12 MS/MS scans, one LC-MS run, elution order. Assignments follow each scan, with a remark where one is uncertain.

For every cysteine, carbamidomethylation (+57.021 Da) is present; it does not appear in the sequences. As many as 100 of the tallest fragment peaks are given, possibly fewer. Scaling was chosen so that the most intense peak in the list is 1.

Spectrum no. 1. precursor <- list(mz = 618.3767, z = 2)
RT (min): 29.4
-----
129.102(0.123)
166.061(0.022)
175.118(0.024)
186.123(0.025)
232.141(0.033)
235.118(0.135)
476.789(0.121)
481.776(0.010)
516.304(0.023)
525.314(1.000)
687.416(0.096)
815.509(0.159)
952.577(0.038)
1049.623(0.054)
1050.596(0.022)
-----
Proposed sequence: GKPHKQTIIGR with an M+1 precursor - very likely, 90%
Annotated peaks:
  175.118 y1
  232.141 y2
  687.416 y6
  815.509 y7
  952.577 y8
  476.789 y8^2
  1049.623 y9
  525.314 y9^2
  186.123 b2
  516.304 y9-H2O^2
  235.118 internal-PH

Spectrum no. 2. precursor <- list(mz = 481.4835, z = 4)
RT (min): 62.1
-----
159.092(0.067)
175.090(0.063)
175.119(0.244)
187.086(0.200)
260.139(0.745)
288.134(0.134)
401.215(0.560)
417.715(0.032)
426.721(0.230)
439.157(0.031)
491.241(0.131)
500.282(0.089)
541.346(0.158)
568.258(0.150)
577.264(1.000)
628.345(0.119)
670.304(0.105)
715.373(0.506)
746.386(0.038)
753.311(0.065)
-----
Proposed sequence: no reliable match

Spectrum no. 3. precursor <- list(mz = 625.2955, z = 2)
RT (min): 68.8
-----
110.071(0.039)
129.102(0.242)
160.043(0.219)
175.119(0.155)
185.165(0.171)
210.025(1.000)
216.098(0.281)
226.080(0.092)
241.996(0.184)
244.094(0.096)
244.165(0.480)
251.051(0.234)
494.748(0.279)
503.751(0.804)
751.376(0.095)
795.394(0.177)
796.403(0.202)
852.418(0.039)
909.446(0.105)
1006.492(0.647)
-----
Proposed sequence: NEPGTGEINYR - very likely, 95%
Annotated peaks:
  175.119 y1
  751.376 y6
  852.418 y7
  909.446 y8
  1006.492 y9
  503.751 y9^2
  244.094 b2
  494.748 y9-H2O^2
  226.080 b2-H2O
  216.098 a2

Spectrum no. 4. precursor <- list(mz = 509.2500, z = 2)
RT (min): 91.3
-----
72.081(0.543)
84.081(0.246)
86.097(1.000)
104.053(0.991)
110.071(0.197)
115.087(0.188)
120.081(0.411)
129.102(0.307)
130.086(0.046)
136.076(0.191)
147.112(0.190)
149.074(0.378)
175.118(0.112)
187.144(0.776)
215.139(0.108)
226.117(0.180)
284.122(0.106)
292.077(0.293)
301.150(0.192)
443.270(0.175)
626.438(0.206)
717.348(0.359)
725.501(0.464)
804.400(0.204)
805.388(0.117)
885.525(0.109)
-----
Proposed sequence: none found

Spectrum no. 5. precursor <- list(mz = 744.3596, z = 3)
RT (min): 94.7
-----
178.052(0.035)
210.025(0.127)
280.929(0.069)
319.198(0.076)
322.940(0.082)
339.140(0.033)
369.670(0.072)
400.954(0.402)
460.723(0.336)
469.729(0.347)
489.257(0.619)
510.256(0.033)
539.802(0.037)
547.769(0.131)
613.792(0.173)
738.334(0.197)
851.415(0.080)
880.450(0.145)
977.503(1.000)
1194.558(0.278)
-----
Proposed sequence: NSHVYHLSVGCPGYNQVTAK - very likely, 85%
Annotated peaks:
  319.198 y3
  880.450 y8
  977.503 y9
  489.257 y9^2
  1194.558 y11
  339.140 b3
  738.334 b6
  369.670 b6^2
  851.415 b7
  469.729 b8^2
  547.769 b10^2
  460.723 b8-H2O^2
  510.256 b9-H2O^2

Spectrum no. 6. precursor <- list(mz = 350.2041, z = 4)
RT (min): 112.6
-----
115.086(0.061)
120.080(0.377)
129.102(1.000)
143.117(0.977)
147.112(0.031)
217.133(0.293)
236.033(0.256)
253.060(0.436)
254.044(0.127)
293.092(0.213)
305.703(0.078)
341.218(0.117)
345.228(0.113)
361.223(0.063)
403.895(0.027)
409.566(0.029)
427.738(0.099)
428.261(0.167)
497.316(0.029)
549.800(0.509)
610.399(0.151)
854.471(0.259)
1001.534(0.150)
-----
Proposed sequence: NLLVGLANEVDLK - toss-up, 50% / GLKPFEDLRPPK with an M+1 precursor - long shot, 10% / GLKPFDELRPPK with an M+1 precursor - long shot, 10%
More than one peptide fits the precursor and some of the fragments.
Annotated peaks (best match):
  147.112 y1
  341.218 b3
  497.316 b5
  610.399 b6
  129.102 y1-H2O

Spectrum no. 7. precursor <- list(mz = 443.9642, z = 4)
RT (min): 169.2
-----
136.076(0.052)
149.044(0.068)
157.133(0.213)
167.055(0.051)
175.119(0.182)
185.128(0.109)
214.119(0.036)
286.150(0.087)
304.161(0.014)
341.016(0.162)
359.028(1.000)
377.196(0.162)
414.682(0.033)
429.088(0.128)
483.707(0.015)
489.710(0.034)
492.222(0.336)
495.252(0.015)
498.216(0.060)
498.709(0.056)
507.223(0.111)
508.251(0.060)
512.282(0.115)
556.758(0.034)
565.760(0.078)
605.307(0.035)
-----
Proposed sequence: unassigned

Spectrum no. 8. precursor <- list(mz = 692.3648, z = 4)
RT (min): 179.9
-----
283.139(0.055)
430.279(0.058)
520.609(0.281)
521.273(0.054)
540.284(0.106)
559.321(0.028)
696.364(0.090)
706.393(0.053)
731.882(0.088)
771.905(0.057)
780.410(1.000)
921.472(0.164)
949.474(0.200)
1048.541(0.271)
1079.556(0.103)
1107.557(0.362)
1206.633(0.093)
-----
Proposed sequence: VAQLHIDSGWVPANTKVNEFEAAIR with an M+1 precursor - very likely, 90%
Annotated peaks:
  430.279 y4
  559.321 y5
  706.393 y6
  949.474 y8
  1048.541 y9
  696.364 y12^2
  731.882 y13^2
  780.410 y14^2
  520.609 y14^3
  921.472 b9
  1107.557 b10
  1206.633 b11
  771.905 y14-NH3^2
  1079.556 a10
  283.139 internal-PAN

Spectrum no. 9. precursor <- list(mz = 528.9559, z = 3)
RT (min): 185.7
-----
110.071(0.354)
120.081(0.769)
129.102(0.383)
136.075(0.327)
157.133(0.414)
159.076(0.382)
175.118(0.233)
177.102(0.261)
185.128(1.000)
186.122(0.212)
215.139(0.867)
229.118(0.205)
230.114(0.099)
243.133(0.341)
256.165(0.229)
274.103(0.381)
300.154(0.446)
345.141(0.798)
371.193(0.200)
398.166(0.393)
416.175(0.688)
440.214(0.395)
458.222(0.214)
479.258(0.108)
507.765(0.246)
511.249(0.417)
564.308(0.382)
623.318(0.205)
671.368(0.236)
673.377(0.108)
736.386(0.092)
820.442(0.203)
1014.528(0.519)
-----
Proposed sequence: IDAATQNAIRERAR - likely, 80%
Annotated peaks:
  175.118 y1
  736.386 y13^2
  229.118 b2
  300.154 b3
  371.193 b4

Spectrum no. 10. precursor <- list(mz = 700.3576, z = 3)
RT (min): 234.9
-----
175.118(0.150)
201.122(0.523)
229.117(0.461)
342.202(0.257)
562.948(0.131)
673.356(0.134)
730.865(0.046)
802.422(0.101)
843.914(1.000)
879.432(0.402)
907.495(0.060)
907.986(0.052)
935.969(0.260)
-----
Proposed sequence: DLLAPEDMLALDRWAVDR - very likely, 90%
Annotated peaks:
  175.118 y1
  802.422 y6
  673.356 y11^2
  730.865 y12^2
  843.914 y14^2
  879.432 y15^2
  935.969 y16^2
  229.117 b2
  342.202 b3
  201.122 a2

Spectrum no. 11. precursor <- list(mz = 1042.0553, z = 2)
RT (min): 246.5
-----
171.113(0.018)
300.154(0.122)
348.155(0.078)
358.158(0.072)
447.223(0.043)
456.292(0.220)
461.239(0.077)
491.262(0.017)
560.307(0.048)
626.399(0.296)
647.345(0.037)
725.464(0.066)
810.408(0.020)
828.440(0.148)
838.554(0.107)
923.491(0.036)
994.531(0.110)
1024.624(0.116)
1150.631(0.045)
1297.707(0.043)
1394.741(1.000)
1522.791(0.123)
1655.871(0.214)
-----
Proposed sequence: VAEFLQPFGVALYGVASSAR with an M+1 precursor - very likely, 90%
Annotated peaks:
  491.262 y5
  647.345 y7
  810.408 y8
  923.491 y9
  994.531 y10
  1150.631 y12
  1297.707 y13
  1394.741 y14
  1522.791 y15
  171.113 b2
  300.154 b3
  447.223 b4
  560.307 b5
  348.155 internal-AEF
  461.239 internal-AEFL
Further peaks fit a co-eluting peptide: LEDAPCTCLWLVGLPALR, charge 2, m/z 1042.54; its peaks: b3 358.158, y4 456.292, y6 626.399, y7 725.464, y8 838.554, y9 1024.624, y14 1655.871

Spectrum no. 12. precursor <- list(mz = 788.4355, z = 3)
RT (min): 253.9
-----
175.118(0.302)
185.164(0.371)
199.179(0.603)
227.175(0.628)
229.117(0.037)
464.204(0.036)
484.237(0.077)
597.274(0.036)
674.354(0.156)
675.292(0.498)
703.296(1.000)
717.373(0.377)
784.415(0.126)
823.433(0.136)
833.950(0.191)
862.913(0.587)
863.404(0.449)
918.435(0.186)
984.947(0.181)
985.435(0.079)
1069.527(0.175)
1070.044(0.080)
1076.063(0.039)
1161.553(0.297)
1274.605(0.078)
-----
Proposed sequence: no peptide assigned

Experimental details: The origin of the sample is Pseudomonas putida KT2440. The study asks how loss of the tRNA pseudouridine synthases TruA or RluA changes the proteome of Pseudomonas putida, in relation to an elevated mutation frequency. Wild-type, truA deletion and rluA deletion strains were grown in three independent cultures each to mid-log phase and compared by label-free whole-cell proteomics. Cells grown in M9 glucose + casamino acids to mid-log (OD580 ~1.0); whole-cell proteome trypsin digested; label-free LC-MS/MS on Agilent 1200 nanoLC with LTQ Orbitrap XL; MaxQuant/Perseus quantification. Recorded for this sample: strain: PaW85 (KT2440 isogenic); material: whole cells; genotype: rluA deletion; medium: M9 glucose + casamino acids; time: mid-log phase. Protein digestion was performed with trypsin. Source instrument: LTQ Orbitrap XL.